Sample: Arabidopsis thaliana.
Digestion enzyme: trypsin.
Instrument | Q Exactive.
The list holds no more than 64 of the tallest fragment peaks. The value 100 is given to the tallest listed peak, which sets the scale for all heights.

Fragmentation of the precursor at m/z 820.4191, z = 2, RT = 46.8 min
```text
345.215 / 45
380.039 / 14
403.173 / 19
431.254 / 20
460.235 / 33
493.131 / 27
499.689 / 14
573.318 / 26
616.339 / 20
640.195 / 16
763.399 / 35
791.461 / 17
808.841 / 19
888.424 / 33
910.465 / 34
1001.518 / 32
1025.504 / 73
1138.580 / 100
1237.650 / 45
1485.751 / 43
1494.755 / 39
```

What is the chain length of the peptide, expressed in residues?
Peptide length = 15 residues.

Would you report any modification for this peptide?
No modification to report.

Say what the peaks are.
y_3 345.215; y_4 460.235; y_6 616.339; y_7 763.399; y_8 910.465; y_9 1025.504; y_10 1138.580; y_11 1237.650

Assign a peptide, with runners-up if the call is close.
SVSEVLDFFGVDPTK, 99%

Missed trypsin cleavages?
Zero missed sites.

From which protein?
Calcium-transporting ATPase 3, endoplasmic reticulum-type (ECA3, Q9SY55), residues 8 to 22; number of other genes with the same peptide: 4.

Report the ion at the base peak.
The peak at m/z 1138.580 belongs to y_10, i.e. the last 10 residues (LDFFGVDPTK), charge 1+.

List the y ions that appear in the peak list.
y3, y4, y6, y7, y8, y9, y10 and y11.